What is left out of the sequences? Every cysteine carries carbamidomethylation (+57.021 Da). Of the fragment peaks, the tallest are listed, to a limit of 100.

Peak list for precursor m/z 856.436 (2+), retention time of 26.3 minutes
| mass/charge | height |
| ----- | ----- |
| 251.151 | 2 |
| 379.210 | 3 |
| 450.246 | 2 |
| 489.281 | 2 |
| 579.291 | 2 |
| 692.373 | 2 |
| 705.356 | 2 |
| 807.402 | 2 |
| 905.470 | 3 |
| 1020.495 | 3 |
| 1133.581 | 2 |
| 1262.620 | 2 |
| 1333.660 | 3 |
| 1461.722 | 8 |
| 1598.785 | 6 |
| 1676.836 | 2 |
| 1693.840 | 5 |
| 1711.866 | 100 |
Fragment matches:
- 1711.866: precursor
- 1461.722: y(13)
- 1598.785: y(14)
- 379.210: b(3)
- 905.470: y(8)
- 1333.660: y(12)
- 1020.495: y(9)
- 1262.620: y(11)
- 807.402: b(7)
- 251.151: b(2)
- 579.291: b(5)
- 1133.581: y(10)
- 692.373: b(6)
- 489.281: y(4)
- 705.356: y(6)
- 450.246: b(4)
Proposed peptide: LHQAELDSITDEGKR
Certainty: very high
Modifications: none
Calculated mass: 1710.8537 Da
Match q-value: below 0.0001
Protein: Carbonic anhydrase (D1631_01990, A0A3M7LFR2)
Position in protein: 130-144
Precursor neutral mass: 1710.857 Da
Residues the ladder does not order: S8-I9, T10-D11, E12-R15

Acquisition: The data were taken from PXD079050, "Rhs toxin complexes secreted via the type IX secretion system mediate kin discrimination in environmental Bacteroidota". Source organism: Chryseobacterium nematophagum. Sample conditions: material: culture supernatant (secreted proteins); genotype: wild type; time: overnight culture; extract: TCA precipitation. Proteins were digested with trypsin. Source instrument: timsTOF HT.